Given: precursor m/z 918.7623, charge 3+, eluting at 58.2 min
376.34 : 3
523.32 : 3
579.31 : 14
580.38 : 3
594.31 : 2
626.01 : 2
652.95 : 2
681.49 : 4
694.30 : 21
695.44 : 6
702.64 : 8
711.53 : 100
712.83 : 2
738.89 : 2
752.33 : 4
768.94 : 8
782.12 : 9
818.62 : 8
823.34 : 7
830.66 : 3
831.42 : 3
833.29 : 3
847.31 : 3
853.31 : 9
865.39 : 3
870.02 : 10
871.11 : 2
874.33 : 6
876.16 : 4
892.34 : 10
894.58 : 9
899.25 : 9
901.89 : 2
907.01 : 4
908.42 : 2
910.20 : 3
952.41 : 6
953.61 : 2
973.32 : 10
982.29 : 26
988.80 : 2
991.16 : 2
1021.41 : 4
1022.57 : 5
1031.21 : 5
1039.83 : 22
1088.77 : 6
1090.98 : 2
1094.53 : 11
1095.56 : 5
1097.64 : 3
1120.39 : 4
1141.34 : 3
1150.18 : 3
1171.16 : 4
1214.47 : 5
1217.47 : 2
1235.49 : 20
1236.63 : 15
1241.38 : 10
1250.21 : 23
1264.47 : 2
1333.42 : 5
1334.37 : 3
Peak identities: 376.34: y1, 523.32: y2, 579.31: b3, 580.38: b3 M+1, 594.31: y3, 626.01: y10²⁺, 681.49: y4, 694.30: b4, 695.44: b4 M+1, 711.53: y12²⁺, 752.33: y5, 768.94: y13²⁺, 782.12: b12-H3PO4²⁺, 818.62: y14²⁺, 823.34: b5, 874.33: b14-H3PO4²⁺, 901.89: y15²⁺, 952.41: b6, 982.29: y17-H3PO4²⁺, 1021.41: b7-H3PO4, 1094.53: y9, 1095.56: y9 M+1, 1120.39: b8-H3PO4, 1235.49: b9-H3PO4, 1236.63: b9-H3PO4 M+1, 1333.42: b9, 1334.37: b9 M+1
Plausible peptides:
* (+229.16)-SFDDEES(+79.97)VDGNRPSSAASAFK(+229.16): confident
Formula: C108[13C]8H179N28[15N]2O45P
Precursor mass error: +2.3 ppm
Matched intensity: 60%
Bonds covered: 14 of 20
From protein: CLIP-associating protein 2 (CLASP2, O75122)
Position in protein: 8-28
Neutral mass: 2753.265 Da
Stretches of unproven order: S1-D3, G10-N11, P13-A16

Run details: The specimen is from Homo sapiens. Sample details: strain: HEK293T; material: cells; extract: phosphopeptide enrichment (Fe-NTA); fraction: 5. The protease here was trypsin. How were the spectra acquired? On Orbitrap Fusion Lumos, using CID. Fragment m/z values are accurate only to about 0.5.